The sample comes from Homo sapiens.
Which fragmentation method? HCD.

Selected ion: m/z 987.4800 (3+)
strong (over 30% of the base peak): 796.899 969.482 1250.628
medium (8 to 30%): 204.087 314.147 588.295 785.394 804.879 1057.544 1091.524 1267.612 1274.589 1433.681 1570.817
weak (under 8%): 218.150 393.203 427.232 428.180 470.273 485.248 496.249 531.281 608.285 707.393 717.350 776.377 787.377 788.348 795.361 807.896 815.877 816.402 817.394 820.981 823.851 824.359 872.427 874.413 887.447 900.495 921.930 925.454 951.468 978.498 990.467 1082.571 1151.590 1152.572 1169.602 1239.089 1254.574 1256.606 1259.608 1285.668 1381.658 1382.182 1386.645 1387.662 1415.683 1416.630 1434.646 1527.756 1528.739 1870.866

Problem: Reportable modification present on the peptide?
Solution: No modifications to list.

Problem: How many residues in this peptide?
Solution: A total of 31 residues.

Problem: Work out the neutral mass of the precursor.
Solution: 2959.418 Da, obtained as 3 × (m/z − 1.00728).

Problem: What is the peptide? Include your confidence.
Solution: AQNLGPASGHGTPASSPSSSSLPSPMSPTPR
Certainty: 99%
Next best: none

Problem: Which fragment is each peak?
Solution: {"470.273": "y4", "785.394": "y7 +PMS", "393.203": "y7 2+", "872.427": "y8 +S", "969.482": "y9 +P", "485.248": "y9 2+", "1082.571": "y10 +L", "1169.602": "y11 +S", "1527.756": "y15", "807.896": "y16 2+ +S", "1239.089": "y26 2+", "1267.612": "y27 2+ +G", "314.147": "b3 +AQN", "427.232": "b4 +L", "990.467": "b11", "1091.524": "b12 +T", "1259.608": "b14 +PA", "1433.681": "b16 +SS", "717.350": "b16 2+", "951.468": "y9-H2O", "1151.590": "y11-H2O", "1152.572": "y11-NH3", "1415.683": "b16-H2O", "1416.630": "b16-NH3"}

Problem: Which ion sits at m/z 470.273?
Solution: m/z: 470.273 | Ion: y4 | Description: the last 4 residues (PTPR), charge 1+

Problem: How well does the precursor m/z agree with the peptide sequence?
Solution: The error is +3.0 ppm relative to the theoretical m/z of 987.4771.

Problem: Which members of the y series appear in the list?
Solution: y4, y7, y8, y9, y10, y11, y15, y16, y26 and y27.